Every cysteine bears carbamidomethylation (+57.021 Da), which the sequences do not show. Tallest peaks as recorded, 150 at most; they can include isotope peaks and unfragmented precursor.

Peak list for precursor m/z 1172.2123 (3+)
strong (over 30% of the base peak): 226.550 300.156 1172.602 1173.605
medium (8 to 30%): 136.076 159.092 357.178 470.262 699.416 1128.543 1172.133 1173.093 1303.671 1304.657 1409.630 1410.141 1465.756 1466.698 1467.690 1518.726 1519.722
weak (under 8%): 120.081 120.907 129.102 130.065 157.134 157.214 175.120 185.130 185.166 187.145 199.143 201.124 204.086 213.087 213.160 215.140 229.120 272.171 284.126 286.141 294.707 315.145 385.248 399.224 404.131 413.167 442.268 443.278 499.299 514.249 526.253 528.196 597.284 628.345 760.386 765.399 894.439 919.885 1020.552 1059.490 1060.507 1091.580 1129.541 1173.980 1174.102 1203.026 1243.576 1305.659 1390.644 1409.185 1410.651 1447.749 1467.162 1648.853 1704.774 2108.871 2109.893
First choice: IAN[Deamidated]LGIDPDAEIAINCEWGAFDSFEHENLPR
Match probability: 60%
Alternatives: IANLGIDPDAEIAIN[Deamidated]CEWGAFDSFEHENLPR 25%
From protein: Phosphotransferase (FOMPIDRAFT_1023050, S8EAM8)
Position in protein: 268-298
Observed mass: 3513.615 Da
Fragment annotation for the first candidate:
120.08  imm. F
157.13  a2
159.09  imm. W
175.12  y1
185.13  b2
272.17  y2
284.13  internal-PDA
286.14  internal-N[Deamidated]LG
300.16  b3
315.15  internal-WGA
357.18  internal-ENL
399.22  internal-N[Deamidated]LGI
413.17  internal-PDAE
442.27  a5
470.26  b5
499.30  y4
526.25  internal-PDAEI
628.35  y5
765.40  y6
894.44  y7
1128.54  y9
1129.54  y9 isotope
1243.58  y10
1390.64  y11
1518.73  y13
1519.72  y13 isotope
1704.77  y14

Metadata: Derived from Fomitopsis pinicola. The proteins underwent trypsin digestion. The spectra were recorded on Orbitrap Exploris 480.